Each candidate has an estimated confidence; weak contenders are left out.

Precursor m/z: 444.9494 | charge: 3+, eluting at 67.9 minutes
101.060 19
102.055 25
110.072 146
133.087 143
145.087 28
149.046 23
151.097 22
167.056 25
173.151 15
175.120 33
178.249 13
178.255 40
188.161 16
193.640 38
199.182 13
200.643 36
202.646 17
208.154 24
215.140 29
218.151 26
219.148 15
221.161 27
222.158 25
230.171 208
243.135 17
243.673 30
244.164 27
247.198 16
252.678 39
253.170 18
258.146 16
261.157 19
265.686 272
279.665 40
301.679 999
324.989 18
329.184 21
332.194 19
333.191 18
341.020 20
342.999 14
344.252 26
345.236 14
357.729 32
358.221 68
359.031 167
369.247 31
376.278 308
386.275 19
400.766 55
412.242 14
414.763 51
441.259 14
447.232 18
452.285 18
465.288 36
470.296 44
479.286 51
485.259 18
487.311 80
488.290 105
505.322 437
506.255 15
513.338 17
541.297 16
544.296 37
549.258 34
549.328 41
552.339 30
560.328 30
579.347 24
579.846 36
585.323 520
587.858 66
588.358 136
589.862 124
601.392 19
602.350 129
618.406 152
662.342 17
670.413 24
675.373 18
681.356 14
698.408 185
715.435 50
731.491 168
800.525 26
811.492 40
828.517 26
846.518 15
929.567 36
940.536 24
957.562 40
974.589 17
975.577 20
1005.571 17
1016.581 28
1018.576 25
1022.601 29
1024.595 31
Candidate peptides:
#1 (tmt)-RTDLLEK(tmt) (confidence 99%)
Chemical formula: C53[13C]8H107N13[15N]2O17
Theoretical neutral mass: 1331.8178 Da
Precursor mass error: +6.4 ppm
Matched intensity: 60%
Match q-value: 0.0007
From protein: Citrate lyase alpha chain (Dhaf_4206, B8FTX1)
Protein positions: 458-464
Taxon: Desulfitobacterium hafniense
Stretches of unproven order: none
Peak labels: 102.055 is Imm-E | 193.640 is b1 2+ | 215.140 is int(LE-CO) | 230.171 is whole tag | 243.135 is int(LE) | 244.164 is b2 2+ | 301.679 is b3 2+ | 358.221 is b4 2+ | 376.278 is y1 | 386.275 is b1 | 414.763 is b5 2+ | 470.296 is b2-NH3 | 479.286 is b6 2+ | 487.311 is y2-H2O | 488.290 is y2-NH3 | 505.322 is y2 | 585.323 is b3-NH3 | 602.350 is b3 | 618.406 is y3 | 698.408 is b4-NH3 | 715.435 is b4 | 731.491 is y4 | 800.525 is a5 | 811.492 is b5-NH3 | 828.517 is b5 | 846.518 is y5 | 929.567 is a6 | 940.536 is b6-NH3 | 957.562 is b6

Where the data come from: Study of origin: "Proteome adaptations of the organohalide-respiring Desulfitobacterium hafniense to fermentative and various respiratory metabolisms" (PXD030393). The sample under study is from Desulfitobacterium hafniense DCB-2. Sample details: strain: DCB-2; material: cells; extract: OFF-Gel peptide fraction; fraction: 08. The sample was digested using trypsin. The measurements used Orbitrap Fusion Lumos as the mass spectrometer and HCD for fragmentation.